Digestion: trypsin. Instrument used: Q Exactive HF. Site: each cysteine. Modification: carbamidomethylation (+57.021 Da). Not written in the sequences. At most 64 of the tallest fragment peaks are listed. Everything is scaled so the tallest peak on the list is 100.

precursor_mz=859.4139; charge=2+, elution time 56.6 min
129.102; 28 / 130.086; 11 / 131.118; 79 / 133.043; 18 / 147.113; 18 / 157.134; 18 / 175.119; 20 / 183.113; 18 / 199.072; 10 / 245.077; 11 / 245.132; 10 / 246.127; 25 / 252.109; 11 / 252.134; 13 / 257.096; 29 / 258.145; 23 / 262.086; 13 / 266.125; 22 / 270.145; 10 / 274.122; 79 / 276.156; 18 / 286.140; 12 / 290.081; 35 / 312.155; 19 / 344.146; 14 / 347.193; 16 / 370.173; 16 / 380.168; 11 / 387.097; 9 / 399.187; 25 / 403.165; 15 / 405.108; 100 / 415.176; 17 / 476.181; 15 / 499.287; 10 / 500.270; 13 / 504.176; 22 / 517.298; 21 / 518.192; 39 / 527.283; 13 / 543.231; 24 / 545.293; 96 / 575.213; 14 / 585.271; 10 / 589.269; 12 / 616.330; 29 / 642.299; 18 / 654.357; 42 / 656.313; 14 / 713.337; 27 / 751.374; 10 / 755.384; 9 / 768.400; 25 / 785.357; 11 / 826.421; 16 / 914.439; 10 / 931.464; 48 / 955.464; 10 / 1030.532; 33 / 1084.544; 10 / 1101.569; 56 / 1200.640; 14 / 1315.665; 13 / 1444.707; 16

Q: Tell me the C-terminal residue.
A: Lysine (K).

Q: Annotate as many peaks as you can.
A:
ion	m/z
y(1) +K	147.113
y(2) +E	276.156
y(4) +QI	517.298
y(5) +H	654.357
y(6) +N	768.400
y(7) +Y	931.464
y(8) +V	1030.532
y(9) +A	1101.569
y(10) +V	1200.640
y(11) +D	1315.665
y(12) +E	1444.707
b(2) +LC	274.122
b(3) +E	403.165
b(4) +D	518.192
y(1)-H2O	129.102
y(1)-NH3	130.086
y(2)-H2O	258.145
y(4)-H2O	499.287
y(4)-NH3	500.270
y(6)-NH3	751.374
y(7)-NH3	914.439
y(9)-NH3	1084.544
a(2)	246.127
internal DVA	286.140
internal EDV	344.146
internal NHQ	380.168
internal CED-H2O	387.097
internal CED	405.108
internal YNH	415.176
internal CEDV	504.176
internal YNHQ	543.231
C(cam) immonium	133.043

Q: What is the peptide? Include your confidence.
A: LCEDVAVYNHQIEK (99%)

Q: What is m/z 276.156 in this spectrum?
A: m/z: 276.156 | Ion: y(2) | Description: the last 2 residues (EK), charge 1+

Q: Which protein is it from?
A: Pyruvate oxidase (EQ90_03115, A0A2C9TPE6), residues 122 to 135; the same sequence is also encoded elsewhere (other genes: 8).

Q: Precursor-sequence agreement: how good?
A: Error -0.5 ppm vs. calculated m/z 859.4143.

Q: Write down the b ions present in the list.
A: b2, b3 and b4.